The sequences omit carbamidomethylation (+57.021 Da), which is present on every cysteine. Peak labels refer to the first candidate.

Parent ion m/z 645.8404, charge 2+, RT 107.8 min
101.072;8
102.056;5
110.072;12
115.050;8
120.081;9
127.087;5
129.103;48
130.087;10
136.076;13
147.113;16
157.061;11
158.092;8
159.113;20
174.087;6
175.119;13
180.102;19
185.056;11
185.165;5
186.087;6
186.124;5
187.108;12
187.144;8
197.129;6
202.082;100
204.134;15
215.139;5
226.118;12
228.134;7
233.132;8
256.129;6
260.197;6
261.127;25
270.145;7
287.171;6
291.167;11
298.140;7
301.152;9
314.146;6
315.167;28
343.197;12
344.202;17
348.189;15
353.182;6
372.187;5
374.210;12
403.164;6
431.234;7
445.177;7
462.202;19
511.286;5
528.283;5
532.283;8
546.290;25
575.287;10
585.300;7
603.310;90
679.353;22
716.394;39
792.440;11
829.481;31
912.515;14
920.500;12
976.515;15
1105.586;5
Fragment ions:
| m/z | ion |
|---|---|
| 147.113 | y1 |
| 204.134 | y2 |
| 291.167 | y3 |
| 348.189 | y4 |
| 546.290 | y6 |
| 603.310 | y7 |
| 716.394 | y8 |
| 829.481 | y9 |
| 976.515 | y10 |
| 202.082 | b2 |
| 315.167 | b3 |
| 462.202 | b4 |
| 575.287 | b5 |
| 129.103 | y1-H2O |
| 130.087 | y1-NH3 |
| 186.124 | y2-H2O |
| 187.108 | y2-NH3 |
| 528.283 | y6-H2O |
| 585.300 | y7-H2O |
| 912.515 | y10-CH4SO |
| 185.056 | b2-NH3 |
| 298.140 | b3-NH3 |
| 445.177 | b4-NH3 |
| 511.286 | b5-CH4SO |
| 174.087 | a2 |
| 287.171 | a3 |
| 228.134 | int(NI) |
| 233.132 | int(IM[Oxidation]-CO) |
| 256.129 | int(GPT) |
| 261.127 | int(IM[Oxidation]) |
| 374.210 | int(IM[Oxidation]L) |
| 431.234 | int(M[Oxidation]LIG) |
Top candidate: SNIM[Oxidation]LIGPTGSGK, probability 99%
PTMs: oxidation on M4; Chemical formula: C54H95N15O19S; Calculated monoisotopic mass: 1289.6649 Da; Cleavages seen: 10 of 12; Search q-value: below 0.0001; Organism: Bordetella bronchiseptica; Precursor neutral mass: 1289.666 Da; Residues whose order the peaks leave open: S1-N2, P8-T9

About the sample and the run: Material from Bordetella bronchiseptica was analysed. The proteins were cleaved with trypsin. For these measurements the instrument was Q Exactive.